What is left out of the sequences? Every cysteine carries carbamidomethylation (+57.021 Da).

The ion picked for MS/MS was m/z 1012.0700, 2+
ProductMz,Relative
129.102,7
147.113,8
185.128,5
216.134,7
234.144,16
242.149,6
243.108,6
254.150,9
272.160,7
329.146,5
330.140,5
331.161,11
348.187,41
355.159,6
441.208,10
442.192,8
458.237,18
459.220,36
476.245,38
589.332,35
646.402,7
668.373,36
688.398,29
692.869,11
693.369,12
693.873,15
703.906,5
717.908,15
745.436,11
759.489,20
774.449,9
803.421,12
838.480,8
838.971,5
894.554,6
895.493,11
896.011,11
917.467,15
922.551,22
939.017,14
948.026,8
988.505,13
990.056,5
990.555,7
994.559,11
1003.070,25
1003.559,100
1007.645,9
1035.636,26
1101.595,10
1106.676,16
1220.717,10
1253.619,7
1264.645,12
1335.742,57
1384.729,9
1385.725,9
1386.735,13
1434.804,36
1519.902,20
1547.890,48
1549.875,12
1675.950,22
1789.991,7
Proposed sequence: RKLTFLYLANDVIQNSK
Probability: 98%
Calculated mass: 2022.1262 Da
Bonds covered: 12 of 16
Interpreted peaks: {"y1": 147.11, "y2": 234.14, "y3": 348.19, "y4": 476.25, "y5": 589.33, "y6": 688.40, "y7": 803.42, "y8": 917.47, "y9": 988.51, "y10": 1101.60, "y11": 1264.65, "b5": 646.40, "b6": 759.49, "b7": 922.55, "b8": 1035.64, "b9": 1106.68, "b10": 1220.72, "b11": 1335.74, "b11^2": 668.37, "b12": 1434.80, "b12^2": 717.91, "b13": 1547.89, "b13^2": 774.45, "b14": 1675.95, "b14^2": 838.48, "b15": 1789.99, "b15^2": 895.49, "b16^2": 939.02, "y1-H2O": 129.10, "y2-H2O": 216.13, "y3-NH3": 331.16, "y4-H2O": 458.24, "y4-NH3": 459.22, "a7": 894.55, "a8": 1007.65, "a13": 1519.90, "parent-H2O^2": 1003.07, "parent-NH3^2": 1003.56, "int(LA)": 185.13, "int(IQ)": 242.15, "int(QN)": 243.11, "int(NDV)": 329.15, "int(QNS)": 330.14}

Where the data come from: Species: Homo sapiens. Ion dissociation was performed by HCD.